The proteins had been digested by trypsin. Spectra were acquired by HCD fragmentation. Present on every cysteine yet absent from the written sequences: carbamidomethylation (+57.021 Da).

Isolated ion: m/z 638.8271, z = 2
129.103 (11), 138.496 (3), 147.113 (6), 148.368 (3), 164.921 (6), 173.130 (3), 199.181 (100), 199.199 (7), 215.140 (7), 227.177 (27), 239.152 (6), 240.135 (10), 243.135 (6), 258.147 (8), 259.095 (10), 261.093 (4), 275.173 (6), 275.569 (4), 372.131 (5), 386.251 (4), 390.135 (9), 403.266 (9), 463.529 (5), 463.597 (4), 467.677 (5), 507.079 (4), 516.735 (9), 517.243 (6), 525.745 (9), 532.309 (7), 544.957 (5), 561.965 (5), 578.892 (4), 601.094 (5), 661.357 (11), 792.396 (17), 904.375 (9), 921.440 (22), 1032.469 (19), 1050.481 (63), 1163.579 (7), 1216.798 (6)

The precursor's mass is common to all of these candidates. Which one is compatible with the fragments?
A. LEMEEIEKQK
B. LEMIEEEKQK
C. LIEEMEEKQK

LIEEMEEKQK, candidate C.

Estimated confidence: 0.99
Peak labels: 147.113 y1 +K, 275.173 y2 +Q, 403.266 y3 +K, 532.309 y4 +E, 661.357 y5 +E, 792.396 y6 +M, 921.440 y7 +E, 1050.481 y8 +E, 525.745 y8^2, 1163.579 y9 +I, 227.177 b2 +LI, 129.103 y1-H2O, 258.147 y2-NH3, 1032.469 y8-H2O, 516.735 y8-H2O^2, 199.181 a2, 215.140 int(IE-CO), 243.135 int(IE), 259.095 int(EE), 261.093 int(EM), 390.135 int(EEM)